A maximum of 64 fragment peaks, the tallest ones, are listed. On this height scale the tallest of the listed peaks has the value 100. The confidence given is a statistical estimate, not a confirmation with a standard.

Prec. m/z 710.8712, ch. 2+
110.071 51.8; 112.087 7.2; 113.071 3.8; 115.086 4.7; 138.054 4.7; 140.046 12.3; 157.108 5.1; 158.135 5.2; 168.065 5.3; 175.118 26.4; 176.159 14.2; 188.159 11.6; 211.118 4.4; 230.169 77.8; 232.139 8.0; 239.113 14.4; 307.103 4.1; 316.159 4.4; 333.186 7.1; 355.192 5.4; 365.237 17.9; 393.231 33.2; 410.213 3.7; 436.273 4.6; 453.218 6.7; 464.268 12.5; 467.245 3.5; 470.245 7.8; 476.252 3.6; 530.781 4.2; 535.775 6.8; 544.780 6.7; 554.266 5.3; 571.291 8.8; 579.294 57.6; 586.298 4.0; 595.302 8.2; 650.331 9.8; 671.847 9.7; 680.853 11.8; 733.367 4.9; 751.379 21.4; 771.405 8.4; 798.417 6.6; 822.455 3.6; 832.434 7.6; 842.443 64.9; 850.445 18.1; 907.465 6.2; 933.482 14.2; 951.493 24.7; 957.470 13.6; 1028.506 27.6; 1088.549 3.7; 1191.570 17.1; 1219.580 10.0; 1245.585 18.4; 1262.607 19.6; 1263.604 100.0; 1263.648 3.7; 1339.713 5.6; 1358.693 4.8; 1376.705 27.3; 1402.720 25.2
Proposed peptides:
  (+229.16)-YADATVTHTGR, 99%
Theoretical neutral mass: 1419.7309 Da
From protein: Peptidase S9 prolyl oligopeptidase catalytic domain-containing protein (NEMVEDRAFT_v1g163628, A7RWV1)
Residues: 130-140
Stretches of unproven order: none
Annotated peaks:
m/z 175.12: y1
m/z 232.14: y2
m/z 333.19: y3
m/z 470.25: y4
m/z 571.29: y5
m/z 771.41: y7
m/z 842.44: y8
m/z 957.47: y9
m/z 1028.51: y10
m/z 393.23: b1
m/z 464.27: b2
m/z 579.29: b3
m/z 650.33: b4
m/z 751.38: b5
m/z 850.45: b6
m/z 951.49: b7
m/z 1088.55: b8
m/z 544.78: b8²⁺
m/z 595.30: b9²⁺
m/z 157.11: y1-H2O
m/z 316.16: y3-NH3
m/z 453.22: y4-NH3
m/z 554.27: y5-NH3
m/z 733.37: b5-H2O
m/z 832.43: b6-H2O
m/z 933.48: b7-H2O
m/z 535.78: b8-H2O²⁺
m/z 586.30: b9-H2O²⁺
m/z 365.24: a1
m/z 436.27: a2
m/z 822.46: a6
m/z 211.12: internal TH-CO
m/z 239.11: internal TH
m/z 110.07: imm H
m/z 112.09: imm R-NH3
m/z 230.17: cleaved tag

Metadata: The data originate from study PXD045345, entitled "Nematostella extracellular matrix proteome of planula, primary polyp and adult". Origin (species): Nematostella vectensis. Proteolysis: trypsin. The instrument used was Q Exactive.